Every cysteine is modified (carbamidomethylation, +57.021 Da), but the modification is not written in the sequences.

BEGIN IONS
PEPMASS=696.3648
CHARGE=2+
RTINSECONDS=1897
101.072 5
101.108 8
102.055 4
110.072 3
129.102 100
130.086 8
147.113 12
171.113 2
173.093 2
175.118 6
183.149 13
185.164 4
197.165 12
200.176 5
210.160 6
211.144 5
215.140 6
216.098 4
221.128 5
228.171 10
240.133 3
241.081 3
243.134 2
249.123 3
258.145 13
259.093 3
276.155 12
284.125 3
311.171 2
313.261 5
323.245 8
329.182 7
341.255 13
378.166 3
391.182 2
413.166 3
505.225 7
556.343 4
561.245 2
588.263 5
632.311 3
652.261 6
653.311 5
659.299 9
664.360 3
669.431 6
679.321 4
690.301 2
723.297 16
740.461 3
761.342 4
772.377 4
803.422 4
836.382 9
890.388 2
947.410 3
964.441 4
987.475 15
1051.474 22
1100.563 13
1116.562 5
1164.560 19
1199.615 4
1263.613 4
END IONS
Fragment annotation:
147.113	y1
276.155	y2
391.182	y3
505.225	y4
652.261	y5
723.297	y6
836.382	y7
964.441	y8
1051.474	y9
1164.560	y10
632.311	y11(2+)
228.171	b2
341.255	b3
556.343	b5
669.431	b6
740.461	b7
1116.562	b10
129.102	y1-18
130.086	y1-17
258.145	y2-18
588.263	y5-64
659.299	y6-64
947.410	y8-17
987.475	y9-64
1100.563	y10-64
210.160	b2-18
211.144	b2-17
323.245	b3-18
101.108	a1
200.176	a2
313.261	a3
664.360	precursor-64(2+)
216.098	int SQ
311.171	int ISQ-18
329.182	int ISQ
101.072	Q immonium
102.055	E immonium
Best match: KVISQIAM[Oxidation]NDEK (almost certain)
Modified residues: oxidation on M8
Elemental formula: C58H102N16O21S
Theoretical neutral mass: 1390.7126 Da
Error: +1.7 ppm
Explained intensity: 78%
Cleavages seen: 11 of 11
From protein: Sodium-dependent phosphate transport protein 2B (SLC34A2, O95436)
Observed mass: 1390.715 Da
Order not shown by the fragments: none

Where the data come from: The sample originates from Homo sapiens. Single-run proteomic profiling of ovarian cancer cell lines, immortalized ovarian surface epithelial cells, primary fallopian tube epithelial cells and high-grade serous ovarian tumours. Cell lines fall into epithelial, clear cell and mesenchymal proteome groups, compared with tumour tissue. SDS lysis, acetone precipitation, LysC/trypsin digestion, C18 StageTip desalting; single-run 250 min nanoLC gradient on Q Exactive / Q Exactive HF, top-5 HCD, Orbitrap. The peptides result from digestion with trypsin. The peptide ions were fragmented by HCD.